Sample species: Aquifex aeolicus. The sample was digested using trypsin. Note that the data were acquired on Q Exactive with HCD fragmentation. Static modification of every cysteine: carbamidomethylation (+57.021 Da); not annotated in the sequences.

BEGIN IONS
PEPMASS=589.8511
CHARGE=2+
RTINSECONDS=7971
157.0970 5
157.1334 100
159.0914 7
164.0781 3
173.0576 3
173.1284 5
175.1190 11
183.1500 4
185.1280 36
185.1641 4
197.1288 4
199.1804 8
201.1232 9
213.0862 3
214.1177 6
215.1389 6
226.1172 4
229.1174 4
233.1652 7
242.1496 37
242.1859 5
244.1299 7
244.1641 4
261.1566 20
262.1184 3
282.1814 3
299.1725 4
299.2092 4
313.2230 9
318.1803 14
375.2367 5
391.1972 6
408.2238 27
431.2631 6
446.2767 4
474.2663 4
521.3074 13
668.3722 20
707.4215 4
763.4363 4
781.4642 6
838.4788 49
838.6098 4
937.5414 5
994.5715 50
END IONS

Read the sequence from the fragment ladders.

A neutral mass of 1177.688 Da follows from the precursor at m/z 589.8511 with charge 2+.

y ladder (C-terminus first), start = water + proton (19.018):
y2 261.1566: +242.1388 = a gap that could be E + L/I, or K + N
y3 408.2238: +147.0672 = F
y4 521.3074: +113.0836 = L/I
y5 668.3722: +147.0648 = F
y6 781.4642: +113.0920 = L/I
y7 838.4788: +57.0146 = G
y8 937.5414: +99.0626 = V
y9 994.5715: +57.0301 = G
From: last y ion; to: whole peptide (MH+); difference: 184.12 = a gap that could be A + L/I

For the b series, read from the N-terminus and start from a proton (1.007):
b2 185.1280: +184.1207 = a gap that could be A + L/I
b3 242.1496: +57.0216 = G

Combined: [gap 184.1207]GVGLFLF[gap 242.1388]. These steps give only the mass of each gap. Each L may be isoleucine.

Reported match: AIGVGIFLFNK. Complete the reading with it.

- AI: calculated 184.121, observed 184.1207
- NK: calculated 242.138, observed 242.1388
The whole peptide comes to 1177.686 Da, against 1177.688 measured.

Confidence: 99%
Labelled peaks: 157.10 -> internal-GV, 157.13 -> a2+, 185.13 -> b2+, 214.12 -> internal-GVG, 242.15 -> b3+, 244.13 -> y2-NH3+, 261.16 -> y2+, 262.12 -> internal-FN, 318.18 -> internal-GIF, 391.20 -> y3-NH3+, 408.22 -> y3+, 431.26 -> internal-GIFL, 521.31 -> y4+, 668.37 -> y5+, 781.46 -> y6+, 838.48 -> y7+, 937.54 -> y8+, 994.57 -> y9+